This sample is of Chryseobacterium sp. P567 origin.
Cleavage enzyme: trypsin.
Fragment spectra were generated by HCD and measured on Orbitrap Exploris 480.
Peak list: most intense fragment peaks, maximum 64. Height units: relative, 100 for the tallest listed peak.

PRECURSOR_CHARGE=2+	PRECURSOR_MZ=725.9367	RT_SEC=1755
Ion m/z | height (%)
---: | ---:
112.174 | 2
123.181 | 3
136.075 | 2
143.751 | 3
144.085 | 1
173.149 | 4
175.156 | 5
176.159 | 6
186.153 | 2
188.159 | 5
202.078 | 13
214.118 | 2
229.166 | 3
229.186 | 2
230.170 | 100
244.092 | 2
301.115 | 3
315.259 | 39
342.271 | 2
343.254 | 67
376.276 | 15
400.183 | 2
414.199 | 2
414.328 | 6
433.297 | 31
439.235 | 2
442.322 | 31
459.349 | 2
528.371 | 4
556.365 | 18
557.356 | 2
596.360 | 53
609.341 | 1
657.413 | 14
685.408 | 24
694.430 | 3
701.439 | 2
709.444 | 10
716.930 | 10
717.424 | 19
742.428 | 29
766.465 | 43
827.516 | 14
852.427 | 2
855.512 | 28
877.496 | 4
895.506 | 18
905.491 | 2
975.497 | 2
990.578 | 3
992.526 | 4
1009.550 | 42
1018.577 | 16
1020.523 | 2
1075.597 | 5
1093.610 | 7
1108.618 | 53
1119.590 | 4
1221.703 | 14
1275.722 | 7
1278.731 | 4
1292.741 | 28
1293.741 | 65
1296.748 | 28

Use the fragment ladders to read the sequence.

With m/z 725.9367 and charge 2+, the precursor has a neutral mass of 1449.859 Da.

y series, C-terminal end first, starting from the mass of water plus a proton (19.018):
y1 376.276: +357.258 = K(+229.16)
y2 433.297: +57.021 = G
y3 596.360: +163.063 = Y
y4 709.444: +113.084 = L/I
y5 766.465: +57.021 = G
y6 895.506: +129.041 = E
y7 1009.550: +114.044 = N
y8 1108.618: +99.068 = V
From the last y ion to the intact peptide (MH+): 342.25 = L/I with the terminal +229.16

b ladder from the N-terminus, baseline proton = 1.007:
b1 343.254: +342.247 = L/I with the terminal +229.16
b2 442.322: +99.068 = V
b3 556.365: +114.043 = N
b4 685.408: +129.043 = E
b5 742.428: +57.020 = G
b6 855.512: +113.084 = L/I
b7 1018.577: +163.065 = Y
b8 1075.597: +57.020 = G
Last b ion to whole peptide (MH+, less water): 357.26 = K(+229.16)

Sequence matched: (+229.16)-IVNEGIYGK(+229.16) (theoretical mass 1449.860 Da). The mass differences alone cannot distinguish L from I.

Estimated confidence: confident
Interpreted peaks:
mz,ion
230.170,whole tag
343.254,b1
1108.618,y8
596.360,y3
766.465,y5
1009.550,y7
315.259,a1
442.322,b2
433.297,y2
742.428,b5
855.512,b6
685.408,b4
717.424,precursor-17(2+)
556.365,b3
895.506,y6
1018.577,b7
376.276,y1
827.516,a6
657.413,a4
709.444,y4
716.930,precursor-18(2+)
414.328,a2
1075.597,b8
877.496,y6-18
992.526,y7-17
528.371,a3
301.115,NEG internal
990.578,a7
136.075,immonium Y
214.118,VN internal
400.183,VNEG internal
414.199,NEGI internal
244.092,NE internal